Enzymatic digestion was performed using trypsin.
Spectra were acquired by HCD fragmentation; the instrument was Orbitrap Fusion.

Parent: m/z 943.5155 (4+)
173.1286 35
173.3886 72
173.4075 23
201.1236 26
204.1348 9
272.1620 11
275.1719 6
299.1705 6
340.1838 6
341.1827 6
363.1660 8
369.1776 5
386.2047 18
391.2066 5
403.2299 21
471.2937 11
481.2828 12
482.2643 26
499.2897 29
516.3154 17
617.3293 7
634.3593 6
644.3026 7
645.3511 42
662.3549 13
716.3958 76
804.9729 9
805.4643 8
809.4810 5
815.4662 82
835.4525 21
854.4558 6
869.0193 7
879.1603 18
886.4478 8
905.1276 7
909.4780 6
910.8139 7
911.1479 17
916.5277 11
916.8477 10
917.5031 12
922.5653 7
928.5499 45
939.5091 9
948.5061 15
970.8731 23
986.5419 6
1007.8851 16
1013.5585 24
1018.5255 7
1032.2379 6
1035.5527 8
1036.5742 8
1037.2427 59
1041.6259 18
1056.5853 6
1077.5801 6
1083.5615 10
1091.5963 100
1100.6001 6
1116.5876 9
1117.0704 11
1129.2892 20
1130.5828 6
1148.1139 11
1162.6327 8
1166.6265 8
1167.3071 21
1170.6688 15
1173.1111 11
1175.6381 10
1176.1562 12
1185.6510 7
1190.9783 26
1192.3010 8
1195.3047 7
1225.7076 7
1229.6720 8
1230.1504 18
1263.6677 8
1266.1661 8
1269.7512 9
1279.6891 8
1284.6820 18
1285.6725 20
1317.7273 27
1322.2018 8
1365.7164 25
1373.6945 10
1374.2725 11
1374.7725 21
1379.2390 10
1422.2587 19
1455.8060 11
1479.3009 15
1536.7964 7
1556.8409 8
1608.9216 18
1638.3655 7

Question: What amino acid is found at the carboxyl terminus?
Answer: Lysine, i.e. K.

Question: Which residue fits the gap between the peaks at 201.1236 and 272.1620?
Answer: A difference of 71.0384 is observed; it matches alanine (A), residue mass 71.0371.

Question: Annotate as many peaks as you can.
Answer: 173.13 = a2, 201.12 = b2, 204.13 = y2, 272.16 = b3, 275.17 = y3, 299.17 = internal-LAN, 363.17 = internal-YAQ, 369.18 = b4-NH3, 386.20 = b4, 403.23 = y5, 471.29 = a5, 481.28 = b5-H2O, 482.26 = b5-NH3, 499.29 = b5, 516.32 = y6, 634.36 = a6, 645.35 = y7, 662.35 = b6, 716.40 = y8, 804.97 = y16++, 815.47 = y9, 869.02 = y17++, 910.81 = b24+++, 911.15 = b24+++ isotope, 916.53 = y26+++, 928.55 = y10, 948.51 = b25+++, 970.87 = y27+++, 1013.56 = y28+++, 1037.24 = y29+++, 1041.63 = y11, 1091.60 = y30+++, 1129.29 = y31+++, 1130.58 = b20++, 1167.31 = y32+++, 1170.67 = y12, 1190.98 = y33+++, 1269.75 = y13, 1317.73 = y25++, 1365.72 = b24++, 1374.27 = y26++, 1374.77 = y26++ isotope, 1422.26 = b25++, 1455.81 = y27++, 1608.92 = y16

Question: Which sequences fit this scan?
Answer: SLANLYAQYLGQVFTHEVKPLEVEILVAELGAAGK [99%]

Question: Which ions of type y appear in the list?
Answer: y2, y3, y5, y6, y7, y8, y9, y10, y11, y12, y13, y16, y17, y25, y26, y27, y28, y29, y30, y31, y32 and y33.

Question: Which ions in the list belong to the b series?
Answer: b2, b3, b4, b5, b6, b20, b24 and b25.

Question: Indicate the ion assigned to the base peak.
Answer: Ion y30+++ is the peak at m/z 1091.5963: the last 30 residues (YAQYLGQVFTHEVKPLEVEILVAELGAAGK), charge 3+.

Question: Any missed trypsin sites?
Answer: No missed cleavages.